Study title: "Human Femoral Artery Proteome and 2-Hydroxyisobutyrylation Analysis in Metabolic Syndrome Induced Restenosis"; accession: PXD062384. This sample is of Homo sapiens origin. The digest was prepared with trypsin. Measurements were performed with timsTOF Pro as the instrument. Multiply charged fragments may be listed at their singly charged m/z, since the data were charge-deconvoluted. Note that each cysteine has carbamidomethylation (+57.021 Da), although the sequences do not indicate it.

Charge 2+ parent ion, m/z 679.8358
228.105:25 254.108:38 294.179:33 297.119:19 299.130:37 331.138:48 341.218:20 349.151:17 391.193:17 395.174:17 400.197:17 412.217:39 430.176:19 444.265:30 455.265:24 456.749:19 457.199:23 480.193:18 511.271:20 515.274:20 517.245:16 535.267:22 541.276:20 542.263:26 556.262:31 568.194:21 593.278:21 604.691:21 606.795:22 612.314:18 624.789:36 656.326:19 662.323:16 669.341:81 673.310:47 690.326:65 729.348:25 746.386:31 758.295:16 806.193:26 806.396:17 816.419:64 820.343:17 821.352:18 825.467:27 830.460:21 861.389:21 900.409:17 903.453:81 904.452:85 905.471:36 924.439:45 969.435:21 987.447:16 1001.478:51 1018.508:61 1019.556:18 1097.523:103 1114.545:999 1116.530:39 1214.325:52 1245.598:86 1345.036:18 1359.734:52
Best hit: IMPNSFIMMFK
Estimated probability: 0.99
Also possible: none found
Modifications: none
Chemical formula: C63H99N13O14S3
Bonds covered: 7 of 10
From protein: Procollagen C-endopeptidase enhancer 2 (PCOLCE2, Q9UKZ9)
Position in protein: 390-400
Organism: Homo sapiens
Order taken from the database: P3-N4, F10-K11
Identified fragments:
m/z 294.179: y2
m/z 556.262: y4
m/z 669.341: y5
m/z 816.419: y6
m/z 903.453: y7
m/z 1114.545: y9
m/z 1245.598: y10
m/z 690.326: b6
m/z 400.197: y6-17^2
m/z 1097.523: y9-17
m/z 673.310: b6-17
m/z 331.138: int NSF-18
m/z 349.151: int NSF
m/z 430.176: int MPNS
m/z 904.452: y7 isotope